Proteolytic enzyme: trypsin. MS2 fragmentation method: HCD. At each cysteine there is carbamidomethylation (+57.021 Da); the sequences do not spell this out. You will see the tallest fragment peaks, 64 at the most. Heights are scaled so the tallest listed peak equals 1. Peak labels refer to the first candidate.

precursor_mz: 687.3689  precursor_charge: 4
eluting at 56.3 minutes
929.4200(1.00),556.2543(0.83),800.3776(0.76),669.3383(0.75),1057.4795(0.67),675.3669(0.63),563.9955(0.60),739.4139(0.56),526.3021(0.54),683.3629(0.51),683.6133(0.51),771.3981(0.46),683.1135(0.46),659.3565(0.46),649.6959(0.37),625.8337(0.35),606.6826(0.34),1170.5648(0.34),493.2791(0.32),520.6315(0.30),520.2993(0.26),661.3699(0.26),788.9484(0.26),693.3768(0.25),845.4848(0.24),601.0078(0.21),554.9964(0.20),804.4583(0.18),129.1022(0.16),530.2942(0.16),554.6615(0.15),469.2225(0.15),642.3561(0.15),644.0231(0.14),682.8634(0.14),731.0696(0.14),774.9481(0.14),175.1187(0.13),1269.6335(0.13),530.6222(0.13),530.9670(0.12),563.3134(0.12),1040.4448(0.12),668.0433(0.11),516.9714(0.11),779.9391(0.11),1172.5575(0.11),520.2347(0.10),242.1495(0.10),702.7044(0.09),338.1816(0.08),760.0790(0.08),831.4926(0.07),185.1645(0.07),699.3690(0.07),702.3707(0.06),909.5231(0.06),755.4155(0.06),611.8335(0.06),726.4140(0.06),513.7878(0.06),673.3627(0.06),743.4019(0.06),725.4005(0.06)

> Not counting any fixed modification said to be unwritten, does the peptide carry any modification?
No, there is none to report.

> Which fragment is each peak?
175.1187 y1; 242.1495 internal LQ; 338.1816 y2; 469.2225 y3; 493.2791 b13(3+); 513.7878 b9(2+); 520.2347 y8-18(2+); 526.3021 b14(3+); 556.2543 y4; 563.9955 b15(3+); 606.6826 b16(3+); 625.8337 b11(2+); 642.3561 b6; 649.6959 b17(3+); 659.3565 y16(3+); 669.3383 y5; 675.3669 b12(2+); 682.8634 parent-18(4+); 683.1135 parent-17(4+); 683.3629 parent-17(4+) isotope; 683.6133 parent-17(4+) 2nd isotope; 693.3768 b18(3+); 699.3690 y11(2+); 702.3707 y17(3+); 702.7044 y17(3+) isotope; 731.0696 b19(3+); 739.4139 b13(2+); 743.4019 a7; 760.0790 b20(3+); 771.3981 b7; 779.9391 b14-18(2+); 788.9484 b14(2+); 800.3776 y6; 845.4848 b15(2+); 909.5231 b16(2+); 929.4200 y7; 1040.4448 y8-17; 1057.4795 y8; 1170.5648 y9; 1269.6335 y10

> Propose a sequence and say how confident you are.
RVSAVEEVRSHVKVLQEMLSMYR
Est. probability: 0.99